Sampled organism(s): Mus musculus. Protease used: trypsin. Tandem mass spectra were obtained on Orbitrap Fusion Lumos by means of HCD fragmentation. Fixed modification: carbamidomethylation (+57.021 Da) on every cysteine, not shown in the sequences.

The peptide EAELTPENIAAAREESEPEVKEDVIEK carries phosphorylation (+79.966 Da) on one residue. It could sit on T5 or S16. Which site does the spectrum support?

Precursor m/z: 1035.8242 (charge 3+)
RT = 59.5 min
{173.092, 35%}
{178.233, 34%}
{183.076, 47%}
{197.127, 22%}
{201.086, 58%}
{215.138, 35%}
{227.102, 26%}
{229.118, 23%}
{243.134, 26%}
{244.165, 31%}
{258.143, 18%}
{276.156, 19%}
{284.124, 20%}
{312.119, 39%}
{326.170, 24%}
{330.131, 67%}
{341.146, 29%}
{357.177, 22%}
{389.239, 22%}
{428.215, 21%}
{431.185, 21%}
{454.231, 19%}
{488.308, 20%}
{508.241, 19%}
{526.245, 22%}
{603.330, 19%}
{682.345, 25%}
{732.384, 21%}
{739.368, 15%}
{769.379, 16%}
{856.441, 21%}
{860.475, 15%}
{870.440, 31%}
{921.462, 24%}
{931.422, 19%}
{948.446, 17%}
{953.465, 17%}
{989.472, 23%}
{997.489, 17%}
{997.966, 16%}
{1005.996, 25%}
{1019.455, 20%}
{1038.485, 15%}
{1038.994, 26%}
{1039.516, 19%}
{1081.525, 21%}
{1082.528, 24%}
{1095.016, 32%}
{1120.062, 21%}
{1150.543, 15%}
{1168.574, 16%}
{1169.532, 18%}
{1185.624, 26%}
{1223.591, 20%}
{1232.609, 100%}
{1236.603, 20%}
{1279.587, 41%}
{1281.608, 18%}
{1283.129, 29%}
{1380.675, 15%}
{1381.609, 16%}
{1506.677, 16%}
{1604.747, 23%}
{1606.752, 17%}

Modification at S16 explains b9+ at 997.489, y17++ at 1019.455 and y22++ at 1281.608; modification at T5 does not. site: S16 | peptide: EAELTPENIAAAREES[+79.9663]EPEVKEDVIEK.

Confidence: near certain
Peak labels: {"1232.609": "y22-H3PO4++", "330.131": "b3+", "201.086": "b2+", "183.076": "b2-H2O+", "312.119": "b3-H2O+", "173.092": "a2+", "215.138": "int(LT)", "1283.129": "y23-H3PO4++", "341.146": "int(PEN)", "227.102": "int(PE)", "1185.624": "y10+", "243.134": "int(EL)", "1005.996": "y18-H3PO4++", "326.170": "int(PEV)", "229.118": "int(EV)", "389.239": "y3+", "526.245": "b5-H2O+", "357.177": "int(ENI)", "197.127": "int(LT-H2O)", "732.384": "y6+", "428.215": "int(ENIA)", "488.308": "y4+", "1019.455": "y17++", "603.330": "y5+", "454.231": "int(PENI)", "276.156": "y2+", "1281.608": "y22++", "258.143": "y2-H2O+", "997.489": "b9+", "948.446": "y15++", "1606.752": "b15-H2O+", "1168.574": "y20++", "860.475": "y7+", "739.368": "b14-H2O++"}